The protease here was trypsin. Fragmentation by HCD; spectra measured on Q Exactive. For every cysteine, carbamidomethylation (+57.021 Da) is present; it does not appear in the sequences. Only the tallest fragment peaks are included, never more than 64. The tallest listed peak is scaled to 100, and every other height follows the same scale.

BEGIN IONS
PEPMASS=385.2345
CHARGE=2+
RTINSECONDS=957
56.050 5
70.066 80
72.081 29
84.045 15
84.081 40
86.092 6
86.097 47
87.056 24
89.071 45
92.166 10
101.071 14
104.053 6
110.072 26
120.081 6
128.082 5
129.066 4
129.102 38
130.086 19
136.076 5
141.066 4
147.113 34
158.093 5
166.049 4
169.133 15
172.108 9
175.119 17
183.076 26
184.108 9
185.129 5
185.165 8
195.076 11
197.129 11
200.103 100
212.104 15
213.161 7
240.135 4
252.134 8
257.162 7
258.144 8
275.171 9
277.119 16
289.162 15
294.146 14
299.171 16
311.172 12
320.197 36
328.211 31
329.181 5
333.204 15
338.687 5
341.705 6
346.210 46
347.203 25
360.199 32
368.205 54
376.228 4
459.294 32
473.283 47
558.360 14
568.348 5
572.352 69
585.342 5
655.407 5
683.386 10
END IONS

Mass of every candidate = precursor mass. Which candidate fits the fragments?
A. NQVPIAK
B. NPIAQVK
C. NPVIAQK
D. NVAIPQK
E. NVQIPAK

C

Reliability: 0.99
Marked peaks: {"147.113": "y1", "275.171": "y2", "346.210": "y3", "459.294": "y4", "558.360": "y5", "328.211": "y6++", "212.104": "b2", "311.172": "b3", "129.102": "y1-H2O", "130.086": "y1-NH3", "257.162": "y2-H2O", "258.144": "y2-NH3", "329.181": "y3-NH3", "195.076": "b2-NH3", "294.146": "b3-NH3", "87.056": "a1", "184.108": "a2", "376.228": "precursor-H2O++", "70.066": "immonium P", "72.081": "immonium V", "84.045": "immonium Q-NH3", "84.081": "immonium K-NH3", "86.097": "immonium L/I", "101.071": "immonium Q"}
Probably mixed in: AQVLAGGR [z=2] - y1 175.119, b2 200.103, y3 289.162, b3 299.171, y4 360.199, y5 473.283, y6 572.352